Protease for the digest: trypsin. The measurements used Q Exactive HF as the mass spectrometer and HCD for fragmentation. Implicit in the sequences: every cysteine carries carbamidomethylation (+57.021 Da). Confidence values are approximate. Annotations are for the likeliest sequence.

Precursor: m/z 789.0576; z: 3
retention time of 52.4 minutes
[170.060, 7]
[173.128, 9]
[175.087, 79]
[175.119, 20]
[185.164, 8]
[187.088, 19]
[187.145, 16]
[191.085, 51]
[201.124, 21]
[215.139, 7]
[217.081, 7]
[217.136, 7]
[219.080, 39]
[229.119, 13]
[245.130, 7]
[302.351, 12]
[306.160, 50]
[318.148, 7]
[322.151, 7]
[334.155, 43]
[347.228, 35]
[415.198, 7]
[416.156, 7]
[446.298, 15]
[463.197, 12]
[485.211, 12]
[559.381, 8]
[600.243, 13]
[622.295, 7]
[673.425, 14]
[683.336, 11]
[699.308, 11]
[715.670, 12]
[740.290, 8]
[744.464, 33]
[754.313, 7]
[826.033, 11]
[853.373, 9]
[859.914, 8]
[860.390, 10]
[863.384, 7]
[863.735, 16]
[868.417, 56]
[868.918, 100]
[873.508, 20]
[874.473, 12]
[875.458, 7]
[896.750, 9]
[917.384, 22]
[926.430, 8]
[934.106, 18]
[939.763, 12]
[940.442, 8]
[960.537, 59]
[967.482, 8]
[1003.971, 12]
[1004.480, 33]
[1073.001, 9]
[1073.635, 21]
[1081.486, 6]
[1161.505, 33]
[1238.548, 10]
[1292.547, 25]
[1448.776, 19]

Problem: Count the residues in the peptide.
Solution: Number of residues: 21.

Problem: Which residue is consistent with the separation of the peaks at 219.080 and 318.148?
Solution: Observed 99.068, residue mass 99.068, matched to valine (V).

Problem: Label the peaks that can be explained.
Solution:
y(9): 960.537
a(2): 191.085
b(2): 219.080
y(3): 347.228
y(7): 744.464
b(10): 1161.505
b(11): 1292.547
b(8): 917.384
y(8): 873.508
y(13): 1448.776
y(4): 446.298
y(6): 673.425
int. PSHY: 485.211
y(5): 559.381
b(7): 754.313
int. PSH: 322.151
y(4)-NH3++: 215.139
b(3): 318.148

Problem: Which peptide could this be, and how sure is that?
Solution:
- SMVDPSHYPFMLSEANLVSIK | 0.99